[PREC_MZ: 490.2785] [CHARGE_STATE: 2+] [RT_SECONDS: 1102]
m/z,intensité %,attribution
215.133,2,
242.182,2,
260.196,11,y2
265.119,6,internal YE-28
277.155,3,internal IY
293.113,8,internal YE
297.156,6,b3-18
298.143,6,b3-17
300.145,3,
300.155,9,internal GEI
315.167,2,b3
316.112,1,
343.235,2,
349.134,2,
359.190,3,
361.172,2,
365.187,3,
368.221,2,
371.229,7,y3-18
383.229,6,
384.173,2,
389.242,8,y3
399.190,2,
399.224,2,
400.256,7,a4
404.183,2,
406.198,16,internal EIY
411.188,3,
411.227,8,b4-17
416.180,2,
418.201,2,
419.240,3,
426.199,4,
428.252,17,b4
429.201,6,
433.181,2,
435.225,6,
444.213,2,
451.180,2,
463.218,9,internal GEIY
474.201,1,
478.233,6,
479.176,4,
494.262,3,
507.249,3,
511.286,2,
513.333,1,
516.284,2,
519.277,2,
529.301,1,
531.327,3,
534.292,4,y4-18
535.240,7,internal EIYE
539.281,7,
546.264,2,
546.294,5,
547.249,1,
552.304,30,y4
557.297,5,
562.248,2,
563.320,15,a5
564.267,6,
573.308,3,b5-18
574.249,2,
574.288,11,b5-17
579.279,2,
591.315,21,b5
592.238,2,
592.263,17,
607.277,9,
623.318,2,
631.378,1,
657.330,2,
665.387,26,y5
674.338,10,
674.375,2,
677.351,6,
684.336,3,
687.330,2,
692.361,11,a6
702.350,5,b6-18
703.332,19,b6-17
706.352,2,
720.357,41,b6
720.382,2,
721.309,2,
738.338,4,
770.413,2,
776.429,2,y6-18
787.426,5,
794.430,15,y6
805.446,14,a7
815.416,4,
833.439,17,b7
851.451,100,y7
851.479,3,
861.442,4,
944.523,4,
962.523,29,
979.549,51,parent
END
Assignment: KGEIYELK [confident]
PTMs: none
Error: +3.9 ppm
Explained intensity: 68%
Backbone bonds with an ion: 7 of 7
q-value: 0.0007
Observed mass: 978.542 Da

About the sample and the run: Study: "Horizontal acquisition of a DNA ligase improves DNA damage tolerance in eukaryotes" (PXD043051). The biological material was derived from Adineta vaga. Experimental condition: material: whole animal soluble protein extract. Protein digestion was performed with trypsin. MS/MS acquired on timsTOF Pro.